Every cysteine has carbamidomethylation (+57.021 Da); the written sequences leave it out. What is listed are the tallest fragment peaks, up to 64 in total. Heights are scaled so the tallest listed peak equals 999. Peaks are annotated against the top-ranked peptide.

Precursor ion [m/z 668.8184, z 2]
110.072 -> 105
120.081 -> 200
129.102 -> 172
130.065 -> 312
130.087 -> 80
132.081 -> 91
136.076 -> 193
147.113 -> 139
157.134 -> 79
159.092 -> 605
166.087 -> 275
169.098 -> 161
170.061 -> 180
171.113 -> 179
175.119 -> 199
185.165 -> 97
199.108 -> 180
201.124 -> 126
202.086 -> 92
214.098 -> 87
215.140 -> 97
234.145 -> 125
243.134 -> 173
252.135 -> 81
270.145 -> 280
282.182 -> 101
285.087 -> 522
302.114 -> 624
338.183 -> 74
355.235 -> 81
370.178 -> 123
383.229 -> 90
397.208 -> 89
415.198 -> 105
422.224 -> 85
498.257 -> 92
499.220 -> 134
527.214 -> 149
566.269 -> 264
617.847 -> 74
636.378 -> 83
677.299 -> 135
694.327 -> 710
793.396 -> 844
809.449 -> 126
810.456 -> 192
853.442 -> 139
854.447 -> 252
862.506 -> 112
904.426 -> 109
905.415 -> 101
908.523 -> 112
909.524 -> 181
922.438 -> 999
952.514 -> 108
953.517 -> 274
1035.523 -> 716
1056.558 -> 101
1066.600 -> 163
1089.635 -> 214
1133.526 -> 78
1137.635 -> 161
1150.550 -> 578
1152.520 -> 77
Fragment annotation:
mz,ion
175.119,y1
338.183,y2
566.269,y4
694.327,y5
793.396,y6
922.438,y7
1035.523,y8
1150.550,y9
302.114,b2
415.198,b3
677.299,y5-NH3
904.426,y7-H2O
905.415,y7-NH3
1133.526,y9-NH3
215.140,int(IE-CO)
243.134,int(IE)
136.076,Imm-Y
159.092,Imm-W
Matches: {"WDIEVQNNYR": "99%"}
PTMs: none; Molecular formula: C59H85N17O19; Share of listed intensity explained: 49%; Source protein: Scavenger receptor cysteine-rich domain-containing protein DMBT1 (DMBT1, Q9UGM3); Protein positions: 2036-2045; Protein's organism: Homo sapiens; Observed mass: 1335.622 Da; Order taken from the database: none

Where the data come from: The sample was obtained from Homo sapiens. Conditions of this sample: material: stimulated saliva; extract: LysC and trypsin digest; method: nano-LC C18 reversed phase, Q Exactive HF, top12 DDA HCD. The peptide ions were fragmented by HCD.